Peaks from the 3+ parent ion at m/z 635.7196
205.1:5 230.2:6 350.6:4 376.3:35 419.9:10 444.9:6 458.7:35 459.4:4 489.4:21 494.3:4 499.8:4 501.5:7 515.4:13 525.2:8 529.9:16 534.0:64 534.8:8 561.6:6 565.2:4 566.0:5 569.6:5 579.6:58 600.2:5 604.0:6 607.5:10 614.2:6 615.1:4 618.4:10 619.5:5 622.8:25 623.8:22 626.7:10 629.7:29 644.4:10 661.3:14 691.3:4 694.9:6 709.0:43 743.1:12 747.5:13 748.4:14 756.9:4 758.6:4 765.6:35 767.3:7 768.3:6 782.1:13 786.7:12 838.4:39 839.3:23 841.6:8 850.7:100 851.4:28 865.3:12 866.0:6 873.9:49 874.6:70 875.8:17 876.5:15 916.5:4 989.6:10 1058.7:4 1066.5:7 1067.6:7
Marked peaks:
ion	m/z
y1 +K[TMT6plex]	376.3
y2 +L	489.4
y3 +E	618.4
y4 +E	747.5
y5 +E	876.5
y6 +I	989.6
y9^2 +K[TMT6plex]SE	782.1
b4	916.5
b4^2	458.7
b5^2 +I	515.4
b6^2 +E	579.6
b7^2 +E	644.4
b8^2 +E	709.0
b9^2 +L	765.6
y3 isotope	619.5
Top candidate: [TMT6plex]-IK[TMT6plex]SEIEEELK[TMT6plex]
Estimated probability: 99%
Lower-ranked matches: n/a
Modifications: a TMT 6/10/11-plex tag on the N-terminus, a TMT 6/10/11-plex tag on K2 and a TMT 6/10/11-plex tag on K10; Elemental formula: C77[13C]12H152N15[15N]3O26; Error: -3.6 ppm; Cleavages seen: 7 of 9; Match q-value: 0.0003; Order not shown by the fragments: K2-E4

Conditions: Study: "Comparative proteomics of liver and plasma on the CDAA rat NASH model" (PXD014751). Sample organism: Rattus norvegicus. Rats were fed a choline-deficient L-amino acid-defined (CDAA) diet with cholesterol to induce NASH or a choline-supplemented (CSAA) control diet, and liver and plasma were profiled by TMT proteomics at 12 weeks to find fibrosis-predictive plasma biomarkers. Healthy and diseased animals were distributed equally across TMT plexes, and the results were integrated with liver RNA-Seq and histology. Experimental condition: strain: Han Wistar (RjHan:WI); time: 12 weeks on diet; diet: CDAA and CSAA animals mixed in one TMT plex. The proteins had been digested by trypsin. Spectra from Orbitrap Fusion Lumos, fragmentation method CID. Low-resolution MS/MS; allow 0.5 m/z on fragment masses.